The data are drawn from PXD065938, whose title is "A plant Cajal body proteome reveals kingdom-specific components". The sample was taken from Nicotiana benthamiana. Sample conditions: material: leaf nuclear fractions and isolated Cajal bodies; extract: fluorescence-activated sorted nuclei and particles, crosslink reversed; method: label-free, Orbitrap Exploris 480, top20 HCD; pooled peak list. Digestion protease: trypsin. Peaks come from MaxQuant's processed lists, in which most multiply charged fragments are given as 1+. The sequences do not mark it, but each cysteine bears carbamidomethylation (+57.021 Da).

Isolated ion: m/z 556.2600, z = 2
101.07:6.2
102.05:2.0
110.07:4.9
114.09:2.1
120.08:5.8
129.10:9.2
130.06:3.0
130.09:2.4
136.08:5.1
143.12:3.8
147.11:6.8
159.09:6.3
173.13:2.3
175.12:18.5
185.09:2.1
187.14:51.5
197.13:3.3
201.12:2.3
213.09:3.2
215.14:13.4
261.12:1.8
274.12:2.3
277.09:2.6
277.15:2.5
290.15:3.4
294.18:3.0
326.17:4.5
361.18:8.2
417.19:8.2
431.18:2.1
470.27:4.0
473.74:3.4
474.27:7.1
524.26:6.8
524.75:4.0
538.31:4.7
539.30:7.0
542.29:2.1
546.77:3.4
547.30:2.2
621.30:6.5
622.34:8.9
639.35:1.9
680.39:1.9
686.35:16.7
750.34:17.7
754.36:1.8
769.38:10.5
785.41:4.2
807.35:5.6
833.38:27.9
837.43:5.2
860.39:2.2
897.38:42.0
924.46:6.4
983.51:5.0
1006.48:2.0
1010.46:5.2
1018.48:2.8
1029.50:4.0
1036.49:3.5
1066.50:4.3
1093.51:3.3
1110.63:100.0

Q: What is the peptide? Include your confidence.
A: TLM(ox)EM(ox)LADR
Match confidence: 0.99

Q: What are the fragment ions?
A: {"187.14": "a2", "897.38": "y7", "833.38": "y7-CH4SO", "175.12": "y1", "750.34": "y6", "686.35": "y6-CH4SO", "215.14": "b2", "361.18": "y3", "474.27": "y4", "524.26": "parent-CH4SO^2+", "621.30": "y5", "1010.46": "y8", "290.15": "y2", "197.13": "b2-H2O", "102.05": "Imm-E"}